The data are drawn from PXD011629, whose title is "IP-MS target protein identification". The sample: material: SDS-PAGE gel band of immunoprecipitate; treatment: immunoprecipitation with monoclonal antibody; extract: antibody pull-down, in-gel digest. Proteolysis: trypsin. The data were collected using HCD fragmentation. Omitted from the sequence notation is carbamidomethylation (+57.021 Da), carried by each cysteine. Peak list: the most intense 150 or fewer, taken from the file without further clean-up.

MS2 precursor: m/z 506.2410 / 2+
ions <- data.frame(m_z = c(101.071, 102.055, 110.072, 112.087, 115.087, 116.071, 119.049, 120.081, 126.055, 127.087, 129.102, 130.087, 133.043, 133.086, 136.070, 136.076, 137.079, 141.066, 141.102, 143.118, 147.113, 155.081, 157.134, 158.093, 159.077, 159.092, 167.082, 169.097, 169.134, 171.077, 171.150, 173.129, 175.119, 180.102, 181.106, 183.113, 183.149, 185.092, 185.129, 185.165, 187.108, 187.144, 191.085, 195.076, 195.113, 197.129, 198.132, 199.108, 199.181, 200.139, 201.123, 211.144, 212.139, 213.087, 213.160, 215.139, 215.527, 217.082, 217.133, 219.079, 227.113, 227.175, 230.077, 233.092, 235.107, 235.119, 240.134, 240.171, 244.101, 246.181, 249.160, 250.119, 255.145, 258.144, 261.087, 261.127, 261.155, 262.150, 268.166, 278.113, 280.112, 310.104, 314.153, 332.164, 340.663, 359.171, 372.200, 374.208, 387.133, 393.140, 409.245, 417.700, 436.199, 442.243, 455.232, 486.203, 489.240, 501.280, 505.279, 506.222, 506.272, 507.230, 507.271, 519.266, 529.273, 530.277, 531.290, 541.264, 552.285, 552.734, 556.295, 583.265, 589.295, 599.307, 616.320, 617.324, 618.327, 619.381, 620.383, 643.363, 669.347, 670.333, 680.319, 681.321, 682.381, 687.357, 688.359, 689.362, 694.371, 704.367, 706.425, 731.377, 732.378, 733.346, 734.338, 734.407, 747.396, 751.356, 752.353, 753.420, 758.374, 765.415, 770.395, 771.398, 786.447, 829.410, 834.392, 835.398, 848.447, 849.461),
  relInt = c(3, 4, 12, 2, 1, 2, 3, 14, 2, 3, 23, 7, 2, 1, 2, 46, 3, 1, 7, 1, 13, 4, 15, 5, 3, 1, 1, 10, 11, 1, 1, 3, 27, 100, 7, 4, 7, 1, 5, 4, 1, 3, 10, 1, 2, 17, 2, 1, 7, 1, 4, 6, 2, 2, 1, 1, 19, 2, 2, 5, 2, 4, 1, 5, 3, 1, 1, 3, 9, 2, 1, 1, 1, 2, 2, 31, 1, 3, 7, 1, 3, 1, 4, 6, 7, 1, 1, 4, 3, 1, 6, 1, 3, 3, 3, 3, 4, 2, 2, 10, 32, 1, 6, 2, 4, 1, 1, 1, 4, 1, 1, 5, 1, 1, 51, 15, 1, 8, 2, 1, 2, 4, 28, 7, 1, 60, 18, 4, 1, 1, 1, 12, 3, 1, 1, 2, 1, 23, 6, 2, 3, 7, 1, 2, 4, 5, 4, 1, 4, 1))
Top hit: LM(ox)APFNM(ox)R (near certain)
Chemical formula: C43H70N12O12S2 | Precursor mass error: -0.3 ppm | Explained intensity: 37% | Backbone bonds with an ion: 5 of 7 | Order taken from the database: L1-M2, N6-M7
Annotation: y1 at 175.119 | y3 at 436.199 | y4 at 583.265 | y5 at 680.319 | y5^2 at 340.663 | y6 at 751.356 | b2 at 261.127 | b3 at 332.164 | y1-NH3 at 158.093 | y3-CH4SO at 372.200 | y4-CH4SO at 519.266 | y5-CH4SO at 616.320 | y6-CH4SO at 687.357 | y7-CH4SO at 834.392 | b2-CH4SO at 197.129 | b3-CH4SO at 268.166 | b3-H2O at 314.153 | imm(R-NH3) at 112.087 | imm(F) at 120.081 | b2-CH4SO+i at 198.132 | y5-CH4SO+i at 617.324 | y5-CH4SO+2i at 618.327 | y5+i at 681.321 | y6-CH4SO+i at 688.359 | y6-CH4SO+2i at 689.362 | y6+i at 752.353 | y7-CH4SO+i at 835.398